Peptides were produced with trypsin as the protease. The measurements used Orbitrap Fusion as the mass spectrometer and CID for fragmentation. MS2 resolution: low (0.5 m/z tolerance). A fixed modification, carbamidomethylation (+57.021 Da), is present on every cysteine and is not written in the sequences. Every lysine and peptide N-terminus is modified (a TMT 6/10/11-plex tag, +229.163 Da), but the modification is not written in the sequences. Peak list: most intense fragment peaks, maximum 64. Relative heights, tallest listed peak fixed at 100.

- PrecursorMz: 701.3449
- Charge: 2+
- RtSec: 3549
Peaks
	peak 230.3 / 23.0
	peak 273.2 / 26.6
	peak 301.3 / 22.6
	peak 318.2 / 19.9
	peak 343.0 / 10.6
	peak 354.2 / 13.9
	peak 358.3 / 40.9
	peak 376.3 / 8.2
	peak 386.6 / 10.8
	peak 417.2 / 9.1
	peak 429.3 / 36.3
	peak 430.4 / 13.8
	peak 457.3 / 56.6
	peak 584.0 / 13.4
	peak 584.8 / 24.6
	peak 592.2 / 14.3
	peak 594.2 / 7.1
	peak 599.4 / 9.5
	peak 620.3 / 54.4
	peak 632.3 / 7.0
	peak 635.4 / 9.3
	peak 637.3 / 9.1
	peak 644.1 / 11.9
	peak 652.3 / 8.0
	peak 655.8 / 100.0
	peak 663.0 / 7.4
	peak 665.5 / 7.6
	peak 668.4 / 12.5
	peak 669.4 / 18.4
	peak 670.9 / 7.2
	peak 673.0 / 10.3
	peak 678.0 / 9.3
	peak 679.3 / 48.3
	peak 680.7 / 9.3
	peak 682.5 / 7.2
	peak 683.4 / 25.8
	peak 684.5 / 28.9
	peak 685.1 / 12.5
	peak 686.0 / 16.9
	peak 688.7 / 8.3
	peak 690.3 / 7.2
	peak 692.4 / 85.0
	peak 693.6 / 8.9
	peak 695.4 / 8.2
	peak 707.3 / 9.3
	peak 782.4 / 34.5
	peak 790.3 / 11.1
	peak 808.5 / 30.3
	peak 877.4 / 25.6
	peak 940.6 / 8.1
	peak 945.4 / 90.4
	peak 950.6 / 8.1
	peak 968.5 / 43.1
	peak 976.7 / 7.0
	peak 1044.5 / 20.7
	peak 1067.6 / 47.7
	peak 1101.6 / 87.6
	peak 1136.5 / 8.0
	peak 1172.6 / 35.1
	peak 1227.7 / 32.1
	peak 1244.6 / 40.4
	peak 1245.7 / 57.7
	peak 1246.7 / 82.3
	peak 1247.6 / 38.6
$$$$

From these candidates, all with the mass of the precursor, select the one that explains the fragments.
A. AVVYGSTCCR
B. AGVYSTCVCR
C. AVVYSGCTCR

Result: B, AGVYSTCVCR.

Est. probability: 99%
Interpreted peaks:
a1 273.2
b1 301.3
y2-NH3 318.2
b2 358.3
y3-NH3 417.2
a3 429.3
b3 457.3
y4 594.2
b4 620.3
p-H2O++ 692.4
y5 695.4
b5 707.3
y6 782.4
b6 808.5
a7 940.6
y7 945.4
b7-H2O 950.6
b7 968.5
y8 1044.5
b8 1067.6
y9 1101.6
b9 1227.7